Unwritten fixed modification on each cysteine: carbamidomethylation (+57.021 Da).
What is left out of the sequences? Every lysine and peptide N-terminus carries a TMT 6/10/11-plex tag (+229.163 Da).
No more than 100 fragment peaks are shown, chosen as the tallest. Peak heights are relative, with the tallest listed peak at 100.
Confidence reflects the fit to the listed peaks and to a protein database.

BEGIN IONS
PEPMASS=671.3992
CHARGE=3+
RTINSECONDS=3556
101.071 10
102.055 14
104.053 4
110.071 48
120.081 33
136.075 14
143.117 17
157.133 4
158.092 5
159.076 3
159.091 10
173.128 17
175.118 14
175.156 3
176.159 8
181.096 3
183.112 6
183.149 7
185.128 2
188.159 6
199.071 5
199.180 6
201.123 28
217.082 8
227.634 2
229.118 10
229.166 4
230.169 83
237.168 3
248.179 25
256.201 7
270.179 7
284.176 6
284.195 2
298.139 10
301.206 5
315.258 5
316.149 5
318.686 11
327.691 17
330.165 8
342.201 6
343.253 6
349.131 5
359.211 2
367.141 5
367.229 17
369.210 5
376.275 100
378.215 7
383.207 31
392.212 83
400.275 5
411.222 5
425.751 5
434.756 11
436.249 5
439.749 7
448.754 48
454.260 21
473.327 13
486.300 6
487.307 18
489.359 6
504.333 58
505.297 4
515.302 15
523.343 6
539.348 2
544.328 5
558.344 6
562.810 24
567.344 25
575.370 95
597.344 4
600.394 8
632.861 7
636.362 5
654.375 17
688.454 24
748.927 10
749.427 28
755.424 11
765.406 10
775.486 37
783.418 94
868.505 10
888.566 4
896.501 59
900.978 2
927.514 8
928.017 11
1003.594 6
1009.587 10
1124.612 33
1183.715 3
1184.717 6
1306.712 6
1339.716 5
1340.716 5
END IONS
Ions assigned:
y1	376.275
y2	504.333
y3	575.370
y4	688.454
y5	775.486
y6	888.566
y7	1003.594
b1	367.229
b2	454.260
b2^2+	227.634
b3	567.344
b3^2+	284.176
b4	654.375
b4^2+	327.691
b5	783.418
b5^2+	392.212
b6	896.501
b6^2+	448.754
b7	1009.587
b7^2+	505.297
b8	1124.612
b8^2+	562.810
y2-NH3	487.307
y3-NH3	558.344
b2-H2O	436.249
b4-H2O	636.362
b4-H2O^2+	318.686
b5-H2O	765.406
b5-H2O^2+	383.207
b6-H2O^2+	439.749
b10-H2O	1306.712
a3	539.348
a5	755.424
a6	868.505
internal IA-CO	157.133
internal SL-CO	173.128
internal SL-H2O	183.112
internal IA	185.128
internal SE-H2O	199.071
internal SL	201.123
internal SE	217.082
internal ID	229.118
internal DIS-H2O	298.139
internal DIS	316.149
internal LSE	330.165
internal LID	342.201
imm Q	101.071
imm E	102.055
imm H	110.071
cleaved tag	230.169
Match: HSLSELIDISIAQK (0.99)
Formula: C84[13C]8H156N20[15N]2O27 | Error: +1.9 ppm | Explained intensity: 75% | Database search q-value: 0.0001 | From protein: Anaphase-promoting complex subunit 5 (ANAPC5, Q9UJX4) | Position in protein: 412-425 | Taxon: Homo sapiens | Precursor neutral mass: 2011.176 Da

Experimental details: This one is from Homo sapiens. Cells lysed in RapiGest/HEPES, reduced (DTT), alkylated (iodoacetamide), two-step trypsin digestion, iST desalting, TMT-10plex labelling, high-pH reversed-phase fractionation; nanoLC C18 on Q Exactive Plus, DDA top-10. Digestion: trypsin. Acquired with HCD fragmentation.